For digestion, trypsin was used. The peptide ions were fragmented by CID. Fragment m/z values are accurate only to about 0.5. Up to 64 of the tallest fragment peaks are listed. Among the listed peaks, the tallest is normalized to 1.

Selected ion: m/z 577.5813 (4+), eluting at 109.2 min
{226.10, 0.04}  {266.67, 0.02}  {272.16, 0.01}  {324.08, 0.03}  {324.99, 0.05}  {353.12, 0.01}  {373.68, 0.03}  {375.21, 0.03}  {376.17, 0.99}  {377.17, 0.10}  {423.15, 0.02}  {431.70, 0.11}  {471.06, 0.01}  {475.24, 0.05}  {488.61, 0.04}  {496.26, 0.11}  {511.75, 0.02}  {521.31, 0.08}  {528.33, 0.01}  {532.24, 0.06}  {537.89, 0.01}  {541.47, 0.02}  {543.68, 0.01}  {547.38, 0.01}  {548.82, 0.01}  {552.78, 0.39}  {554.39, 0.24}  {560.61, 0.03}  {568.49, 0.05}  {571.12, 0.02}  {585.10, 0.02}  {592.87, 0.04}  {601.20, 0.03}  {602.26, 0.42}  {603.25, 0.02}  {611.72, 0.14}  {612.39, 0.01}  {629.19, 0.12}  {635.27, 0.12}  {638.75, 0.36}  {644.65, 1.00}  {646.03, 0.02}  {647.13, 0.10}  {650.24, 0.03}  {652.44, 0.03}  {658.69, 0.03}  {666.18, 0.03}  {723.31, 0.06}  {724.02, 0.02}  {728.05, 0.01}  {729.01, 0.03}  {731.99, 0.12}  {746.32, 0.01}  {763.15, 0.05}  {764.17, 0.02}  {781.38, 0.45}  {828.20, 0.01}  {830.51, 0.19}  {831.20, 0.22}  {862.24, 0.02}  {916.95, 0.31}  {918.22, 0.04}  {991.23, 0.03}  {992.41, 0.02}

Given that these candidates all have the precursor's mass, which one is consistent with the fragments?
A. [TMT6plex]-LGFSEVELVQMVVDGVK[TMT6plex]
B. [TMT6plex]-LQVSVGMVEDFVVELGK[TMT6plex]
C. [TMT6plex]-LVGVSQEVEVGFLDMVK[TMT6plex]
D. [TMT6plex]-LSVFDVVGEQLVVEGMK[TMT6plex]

A, sequence [TMT6plex]-LGFSEVELVQMVVDGVK[TMT6plex]. Matched b and y ions by option: 18 for A, 3 for B, 2 for C and 1 for D.

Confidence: firm, 99%
Ion assignments:
y4++	324.08
y5++	373.68
y1	376.17
y1 iso1	377.17
b6++	431.70
y2	475.24
b7++	496.26
y3	532.24
y8++ or b8++	552.78
y9++ or b9++	602.26
y4-H2O	629.19
y4	647.13
b10++	666.18
b11++	731.99
b12++	781.38
b13++	831.20
b6	862.24
b15++	916.95